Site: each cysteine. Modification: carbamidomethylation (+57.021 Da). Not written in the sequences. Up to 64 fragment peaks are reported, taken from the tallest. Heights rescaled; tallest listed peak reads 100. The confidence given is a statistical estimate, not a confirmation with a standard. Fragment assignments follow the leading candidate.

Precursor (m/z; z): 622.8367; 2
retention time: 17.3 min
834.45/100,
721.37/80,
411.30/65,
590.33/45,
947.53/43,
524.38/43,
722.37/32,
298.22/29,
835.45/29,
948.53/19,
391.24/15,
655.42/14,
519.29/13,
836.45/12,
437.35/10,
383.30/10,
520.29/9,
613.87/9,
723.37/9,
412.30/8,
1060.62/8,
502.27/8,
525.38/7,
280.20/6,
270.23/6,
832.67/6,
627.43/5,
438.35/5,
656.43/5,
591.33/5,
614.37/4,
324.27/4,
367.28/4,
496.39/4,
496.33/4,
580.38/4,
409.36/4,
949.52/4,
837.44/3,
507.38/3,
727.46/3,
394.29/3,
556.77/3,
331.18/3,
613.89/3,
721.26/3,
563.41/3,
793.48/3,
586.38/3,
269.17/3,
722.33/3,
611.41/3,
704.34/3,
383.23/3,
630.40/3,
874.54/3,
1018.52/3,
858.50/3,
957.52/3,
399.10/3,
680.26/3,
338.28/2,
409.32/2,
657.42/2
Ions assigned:
- y3 +SER, 391.24
- y4 +Q, 519.29
- y5 +A, 590.33
- y6 +M, 721.37
- y7 +L, 834.45
- y8 +L, 947.53
- y9 +I, 1060.62
- b3 +SPI, 298.22
- b4 +L, 411.30
- b5 +L, 524.38
- b6 +M, 655.42
- y4-NH3, 502.27
- y6-NH3, 704.34
- b3-H2O, 280.20
- a3, 270.23
- a4, 383.30
- a5, 496.39
- a6, 627.43
- precursor-H2O²⁺, 613.87
- b4 13C, 412.30
- b5 13C, 525.38
- y5 13C, 591.33
- b6 13C, 656.43
- y6 13C, 722.33
- y7 13C, 835.45
- y8 13C, 948.53
Interpretation: SPILLMAQSER, probability 99%
Modified residues: none
Calculated mass: 1243.6595 Da
Backbone bonds with an ion: 7 of 10
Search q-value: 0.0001
Source protein: Vacuolar fusion protein MON1 (MON1, P53129)
Residues: 244-254
Taxon: Saccharomyces cerevisiae

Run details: Source organism: Saccharomyces cerevisiae. Experimental condition: strain: BY4741; material: isolated vacuoles; genotype: vps35 deletion; time: stationary phase. The digestion used trypsin. Fragment m/z values are accurate only to about 0.5.